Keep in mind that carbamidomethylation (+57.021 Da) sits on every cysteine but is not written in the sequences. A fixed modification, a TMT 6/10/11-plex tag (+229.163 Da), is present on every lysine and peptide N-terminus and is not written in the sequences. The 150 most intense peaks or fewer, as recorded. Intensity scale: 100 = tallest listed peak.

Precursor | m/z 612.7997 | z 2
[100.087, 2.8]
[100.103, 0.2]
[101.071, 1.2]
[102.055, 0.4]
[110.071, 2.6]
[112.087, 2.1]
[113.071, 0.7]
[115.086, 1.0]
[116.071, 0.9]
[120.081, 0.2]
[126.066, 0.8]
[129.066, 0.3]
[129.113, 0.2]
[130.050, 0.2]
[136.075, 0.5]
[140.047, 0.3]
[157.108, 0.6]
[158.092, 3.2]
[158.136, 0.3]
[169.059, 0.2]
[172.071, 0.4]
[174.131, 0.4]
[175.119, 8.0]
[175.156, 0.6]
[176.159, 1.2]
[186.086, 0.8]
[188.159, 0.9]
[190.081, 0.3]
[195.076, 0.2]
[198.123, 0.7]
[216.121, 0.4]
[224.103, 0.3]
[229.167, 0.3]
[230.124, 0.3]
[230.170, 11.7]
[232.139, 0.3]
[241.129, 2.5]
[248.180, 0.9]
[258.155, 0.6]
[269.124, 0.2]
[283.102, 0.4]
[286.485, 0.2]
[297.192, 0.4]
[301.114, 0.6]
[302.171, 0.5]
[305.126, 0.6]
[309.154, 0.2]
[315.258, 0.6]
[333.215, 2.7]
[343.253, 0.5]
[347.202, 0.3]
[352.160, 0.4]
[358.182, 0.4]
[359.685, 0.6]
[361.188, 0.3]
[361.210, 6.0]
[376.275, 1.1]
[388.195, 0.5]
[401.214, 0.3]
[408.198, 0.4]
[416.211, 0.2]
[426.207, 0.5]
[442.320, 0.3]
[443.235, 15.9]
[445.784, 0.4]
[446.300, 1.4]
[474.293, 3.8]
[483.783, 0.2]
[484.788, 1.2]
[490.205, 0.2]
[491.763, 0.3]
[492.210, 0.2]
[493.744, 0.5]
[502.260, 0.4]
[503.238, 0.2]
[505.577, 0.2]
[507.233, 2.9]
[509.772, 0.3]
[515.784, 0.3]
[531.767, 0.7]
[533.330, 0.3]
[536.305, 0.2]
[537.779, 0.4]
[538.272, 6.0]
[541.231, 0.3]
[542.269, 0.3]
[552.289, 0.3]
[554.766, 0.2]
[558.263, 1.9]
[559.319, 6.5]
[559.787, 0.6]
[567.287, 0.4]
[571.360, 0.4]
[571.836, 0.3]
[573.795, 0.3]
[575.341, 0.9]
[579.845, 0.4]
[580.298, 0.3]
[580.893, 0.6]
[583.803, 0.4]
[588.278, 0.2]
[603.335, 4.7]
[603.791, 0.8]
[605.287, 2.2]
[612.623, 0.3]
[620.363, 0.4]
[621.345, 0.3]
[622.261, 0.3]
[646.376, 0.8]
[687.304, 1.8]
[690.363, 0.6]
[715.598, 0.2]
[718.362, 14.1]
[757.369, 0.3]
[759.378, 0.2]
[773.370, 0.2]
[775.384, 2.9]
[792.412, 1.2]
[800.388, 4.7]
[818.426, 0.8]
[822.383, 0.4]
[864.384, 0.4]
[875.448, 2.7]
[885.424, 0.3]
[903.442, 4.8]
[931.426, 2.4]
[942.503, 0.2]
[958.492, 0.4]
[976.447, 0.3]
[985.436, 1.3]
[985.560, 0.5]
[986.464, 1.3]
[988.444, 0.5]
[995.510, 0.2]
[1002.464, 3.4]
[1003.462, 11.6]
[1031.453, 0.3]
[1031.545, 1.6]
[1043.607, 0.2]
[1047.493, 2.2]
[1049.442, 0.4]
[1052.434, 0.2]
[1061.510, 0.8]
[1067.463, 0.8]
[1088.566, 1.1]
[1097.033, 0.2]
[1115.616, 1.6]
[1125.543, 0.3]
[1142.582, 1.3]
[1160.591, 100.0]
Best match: MIEDGQM(+15.99)R 0.99
Molecular formula: C46[13C]4H86N13[15N]O17S2; Intensity explained: 35%; Backbone bonds with an ion: 7 of 7; Protein: Nucleolar protein 58 (NEMVEDRAFT_v1g238448, A7RI45); Residues: 398-405; Species: Nematostella vectensis; Residues whose order the peaks leave open: none
Fragment assignments: 443.235 y4-CH4SO+; 718.362 b4+; 230.170 cleaved tag; 175.119 y1+; 361.210 b1+; 903.442 b6+; 800.388 y7-CH4SO+; 603.335 b3+; 474.293 b2+; 158.092 y1-NH3+; 507.233 y4+; 775.384 b5+; 333.215 a1+; 875.448 a6+; 112.087 immonium R-NH3; 558.263 y5-CH4SO+; 687.304 y6-CH4SO+; 446.300 a2+; 101.071 immonium Q; 575.341 a3+; 603.791 p-H2O++; 258.155 y2-CH4SO+; 690.363 a4+; 301.114 int DGQ; 305.126 y2-NH3+; 157.108 y1-H2O+; 864.384 y7+; 102.055 immonium E; 622.261 y5+; 757.369 b5-H2O+; 885.424 b6-H2O+; 129.113 immonium R; 490.205 y4-NH3+

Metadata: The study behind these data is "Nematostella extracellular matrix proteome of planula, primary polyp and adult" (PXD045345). Derived from Nematostella vectensis. The peptides result from digestion with trypsin. Mass spectrometer used: Q Exactive.